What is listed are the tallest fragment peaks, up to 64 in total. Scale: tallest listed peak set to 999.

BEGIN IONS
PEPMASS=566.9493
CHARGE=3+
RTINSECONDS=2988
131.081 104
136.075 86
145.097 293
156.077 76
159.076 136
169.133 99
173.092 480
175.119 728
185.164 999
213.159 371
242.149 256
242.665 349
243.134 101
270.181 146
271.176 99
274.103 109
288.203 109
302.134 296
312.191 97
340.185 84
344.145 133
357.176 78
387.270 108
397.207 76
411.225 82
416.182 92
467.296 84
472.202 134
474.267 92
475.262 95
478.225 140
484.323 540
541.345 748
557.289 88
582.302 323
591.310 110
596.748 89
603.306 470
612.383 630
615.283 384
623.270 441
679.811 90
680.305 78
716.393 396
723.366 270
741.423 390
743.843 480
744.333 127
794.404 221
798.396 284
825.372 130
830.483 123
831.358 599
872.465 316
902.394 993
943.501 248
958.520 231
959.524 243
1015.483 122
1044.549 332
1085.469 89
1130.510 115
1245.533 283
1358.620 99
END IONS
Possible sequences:
* VLGALDDIASEHSTDR, 99%
Precursor mass error: +2.4 ppm
Explained intensity: 41%
From protein: Histidine phosphatase family protein (THSYN_07495, A0A2K8U5F2)
Position in protein: 130-145
Protein's organism: Candidatus Thiodictyon
Stretches of unproven order: V1-L2, S13-D15
Interpreted peaks: 175.119 is y1; 185.164 is a2; 213.159 is b2; 242.149 is internal-LGA; 270.181 is b3; 344.145 is internal-LDD; 357.176 is internal-GALD; 416.182 is y7 2+; 478.225 is y4; 615.283 is y5; 623.270 is y11 2+; 679.811 is y12 2+; 743.843 is y14 2+; 744.333 is y6; 831.358 is y7; 902.394 is y8; 1015.483 is y9; 1130.510 is y10; 1245.533 is y11; 1358.620 is y12

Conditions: The sample was obtained from Candidatus Thiodictyon syntrophicum str. Cad16. The sample: strain: Cad16T; genome: GCA_002813775.1; material: cells from in situ dialysis bag culture; medium: autotrophic Pfennig's medium II; setting: Lake Cadagno chemocline, in situ. Digest: trypsin. Mass spectrometer Q Exactive, fragmentation HCD.